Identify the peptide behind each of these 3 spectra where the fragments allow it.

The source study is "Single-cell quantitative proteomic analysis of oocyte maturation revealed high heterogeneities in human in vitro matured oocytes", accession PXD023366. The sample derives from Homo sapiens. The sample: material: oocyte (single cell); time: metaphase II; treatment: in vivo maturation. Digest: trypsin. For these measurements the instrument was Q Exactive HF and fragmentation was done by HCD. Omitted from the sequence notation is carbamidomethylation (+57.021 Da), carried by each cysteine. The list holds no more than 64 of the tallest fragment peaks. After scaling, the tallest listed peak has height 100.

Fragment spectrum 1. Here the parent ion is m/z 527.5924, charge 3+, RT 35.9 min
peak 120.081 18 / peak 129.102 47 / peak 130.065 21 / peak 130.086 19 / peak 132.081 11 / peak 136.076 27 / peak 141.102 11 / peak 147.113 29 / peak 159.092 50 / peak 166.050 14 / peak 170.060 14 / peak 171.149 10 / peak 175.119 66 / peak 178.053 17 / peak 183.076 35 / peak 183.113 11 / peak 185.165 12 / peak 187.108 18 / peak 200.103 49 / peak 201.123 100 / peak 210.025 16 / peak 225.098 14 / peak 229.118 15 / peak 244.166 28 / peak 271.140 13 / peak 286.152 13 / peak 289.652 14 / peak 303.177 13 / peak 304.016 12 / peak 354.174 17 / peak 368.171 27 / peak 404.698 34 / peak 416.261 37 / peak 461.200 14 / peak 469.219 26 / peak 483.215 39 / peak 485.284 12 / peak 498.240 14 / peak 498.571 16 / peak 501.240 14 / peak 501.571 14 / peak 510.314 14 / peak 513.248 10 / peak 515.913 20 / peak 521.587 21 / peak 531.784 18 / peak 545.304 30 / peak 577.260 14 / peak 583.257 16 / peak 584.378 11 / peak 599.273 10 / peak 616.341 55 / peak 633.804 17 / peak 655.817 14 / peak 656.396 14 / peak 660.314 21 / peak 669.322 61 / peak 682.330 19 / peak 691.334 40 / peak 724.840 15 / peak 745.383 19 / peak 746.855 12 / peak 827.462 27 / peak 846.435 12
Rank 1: AQALAIETEAELQR, carrying a calcium ion in place of two protons (+37.947 Da) at an undetermined site
How sure: fairly high
Peaks accounted for:
peak 120.081 18 n/a / peak 129.102 47 n/a / peak 130.065 21 n/a / peak 130.086 19 n/a / peak 132.081 11 n/a / peak 136.076 27 n/a / peak 141.102 11 n/a / peak 147.113 29 n/a / peak 159.092 50 n/a / peak 166.050 14 n/a / peak 170.060 14 n/a / peak 171.149 10 n/a / peak 175.119 66 y(1) / peak 178.053 17 n/a / peak 183.076 35 b(2)-NH3 / peak 183.113 11 n/a / peak 185.165 12 n/a / peak 187.108 18 n/a / peak 200.103 49 b(2) / peak 201.123 100 n/a / peak 210.025 16 n/a / peak 225.098 14 n/a / peak 229.118 15 n/a / peak 244.166 28 n/a / peak 271.140 13 b(3) / peak 286.152 13 y(2)-NH3 / peak 289.652 14 n/a / peak 303.177 13 y(2) / peak 304.016 12 n/a / peak 354.174 17 n/a / peak 368.171 27 n/a / peak 404.698 34 n/a / peak 416.261 37 y(3) / peak 461.200 14 n/a / peak 469.219 26 n/a / peak 483.215 39 n/a / peak 485.284 12 n/a / peak 498.240 14 n/a / peak 498.571 16 n/a / peak 501.240 14 n/a / peak 501.571 14 n/a / peak 510.314 14 n/a / peak 513.248 10 n/a / peak 515.913 20 n/a / peak 521.587 21 p-H2O 3+ / peak 531.784 18 n/a / peak 545.304 30 y(4) / peak 577.260 14 n/a / peak 583.257 16 n/a / peak 584.378 11 n/a / peak 599.273 10 y(10) 2+ / peak 616.341 55 y(5) / peak 633.804 17 n/a / peak 655.817 14 y(11) 2+ / peak 656.396 14 n/a / peak 660.314 21 n/a / peak 669.322 61 n/a / peak 682.330 19 y(12)-H2O 2+ / peak 691.334 40 y(12) 2+ / peak 724.840 15 n/a / peak 745.383 19 y(6) / peak 746.855 12 y(13)-NH3 2+ / peak 827.462 27 n/a / peak 846.435 12 y(7)

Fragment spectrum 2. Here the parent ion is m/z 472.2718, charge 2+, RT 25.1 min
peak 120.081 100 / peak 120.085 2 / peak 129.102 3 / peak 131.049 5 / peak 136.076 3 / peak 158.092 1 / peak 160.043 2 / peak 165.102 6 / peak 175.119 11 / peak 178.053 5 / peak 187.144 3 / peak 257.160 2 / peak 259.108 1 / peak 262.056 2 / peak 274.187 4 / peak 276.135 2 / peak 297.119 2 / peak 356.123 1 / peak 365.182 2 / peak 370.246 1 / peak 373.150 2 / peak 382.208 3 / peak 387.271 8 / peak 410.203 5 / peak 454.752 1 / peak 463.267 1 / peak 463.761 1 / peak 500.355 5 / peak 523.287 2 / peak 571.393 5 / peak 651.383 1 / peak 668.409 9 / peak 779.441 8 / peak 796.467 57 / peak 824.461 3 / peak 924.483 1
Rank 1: FQN(-nh3)ALLVR
How sure: very low
Other possibilities: FQN(-nh3)ALIVR (very low)
I/L variants: identical fragment masses.
Peaks accounted for for the leading candidate:
peak 120.081 100 imm. F / peak 120.085 2 n/a / peak 129.102 3 n/a / peak 131.049 5 n/a / peak 136.076 3 n/a / peak 158.092 1 y(1)-NH3 / peak 160.043 2 n/a / peak 165.102 6 n/a / peak 175.119 11 y(1) / peak 178.053 5 n/a / peak 187.144 3 n/a / peak 257.160 2 y(2)-NH3 / peak 259.108 1 b(2)-NH3 / peak 262.056 2 n/a / peak 274.187 4 y(2) / peak 276.135 2 b(2) / peak 297.119 2 internal QN(-nh3)A / peak 356.123 1 b(3)-NH3 / peak 365.182 2 n/a / peak 370.246 1 y(3)-NH3 / peak 373.150 2 b(3) / peak 382.208 3 n/a / peak 387.271 8 y(3) / peak 410.203 5 internal QN(-nh3)AL / peak 454.752 1 n/a / peak 463.267 1 p-H2O 2+ / peak 463.761 1 p-NH3 2+ / peak 500.355 5 y(4) / peak 523.287 2 n/a / peak 571.393 5 y(5) / peak 651.383 1 y(6)-NH3 / peak 668.409 9 y(6) / peak 779.441 8 y(7)-NH3 / peak 796.467 57 y(7) / peak 824.461 3 n/a / peak 924.483 1 n/a

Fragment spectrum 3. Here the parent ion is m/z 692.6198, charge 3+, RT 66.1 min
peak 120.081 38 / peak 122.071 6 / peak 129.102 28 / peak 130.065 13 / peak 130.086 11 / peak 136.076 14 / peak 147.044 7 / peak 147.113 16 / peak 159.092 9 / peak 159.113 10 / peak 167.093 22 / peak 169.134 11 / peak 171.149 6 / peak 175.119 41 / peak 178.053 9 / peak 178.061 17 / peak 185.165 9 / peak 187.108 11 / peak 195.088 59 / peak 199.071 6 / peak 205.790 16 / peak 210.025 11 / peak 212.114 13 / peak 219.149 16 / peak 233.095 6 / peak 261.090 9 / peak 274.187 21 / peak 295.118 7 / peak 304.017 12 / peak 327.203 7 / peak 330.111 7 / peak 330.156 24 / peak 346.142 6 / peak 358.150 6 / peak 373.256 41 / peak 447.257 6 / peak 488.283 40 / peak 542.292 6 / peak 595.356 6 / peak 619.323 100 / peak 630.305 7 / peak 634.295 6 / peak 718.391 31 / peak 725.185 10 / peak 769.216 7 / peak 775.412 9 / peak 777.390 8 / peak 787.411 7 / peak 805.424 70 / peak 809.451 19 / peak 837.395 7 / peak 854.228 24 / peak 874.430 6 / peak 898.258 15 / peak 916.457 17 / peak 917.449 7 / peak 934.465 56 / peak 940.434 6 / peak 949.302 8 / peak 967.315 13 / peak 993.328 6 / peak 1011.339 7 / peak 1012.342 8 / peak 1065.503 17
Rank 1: GHYTEGAELMESVMDVVR + an iron(III) ion in place of three protons (+52.911 Da) (site open)
How sure: fairly high
Peaks accounted for:
peak 120.081 38 n/a / peak 122.071 6 n/a / peak 129.102 28 n/a / peak 130.065 13 n/a / peak 130.086 11 n/a / peak 136.076 14 imm. Y / peak 147.044 7 n/a / peak 147.113 16 n/a / peak 159.092 9 n/a / peak 159.113 10 internal SV-CO / peak 167.093 22 a(2) / peak 169.134 11 n/a / peak 171.149 6 n/a / peak 175.119 41 y(1) / peak 178.053 9 n/a / peak 178.061 17 n/a / peak 185.165 9 n/a / peak 187.108 11 internal SV / peak 195.088 59 b(2) / peak 199.071 6 n/a / peak 205.790 16 n/a / peak 210.025 11 n/a / peak 212.114 13 n/a / peak 219.149 16 n/a / peak 233.095 6 internal ME-CO / peak 261.090 9 internal ME / peak 274.187 21 y(2) / peak 295.118 7 n/a / peak 304.017 12 n/a / peak 327.203 7 n/a / peak 330.111 7 n/a / peak 330.156 24 a(3) / peak 346.142 6 internal VMD / peak 358.150 6 b(3) / peak 373.256 41 y(3) / peak 447.257 6 n/a / peak 488.283 40 y(4) / peak 542.292 6 n/a / peak 595.356 6 n/a / peak 619.323 100 y(5) / peak 630.305 7 n/a / peak 634.295 6 n/a / peak 718.391 31 y(6) / peak 725.185 10 n/a / peak 769.216 7 b(7) / peak 775.412 9 n/a / peak 777.390 8 n/a / peak 787.411 7 y(7)-H2O / peak 805.424 70 y(7) / peak 809.451 19 n/a / peak 837.395 7 n/a / peak 854.228 24 n/a / peak 874.430 6 n/a / peak 898.258 15 b(8) / peak 916.457 17 y(8)-H2O / peak 917.449 7 n/a / peak 934.465 56 y(8) / peak 940.434 6 n/a / peak 949.302 8 n/a / peak 967.315 13 n/a / peak 993.328 6 b(9)-H2O / peak 1011.339 7 b(9) / peak 1012.342 8 b(9) iso1 / peak 1065.503 17 y(9)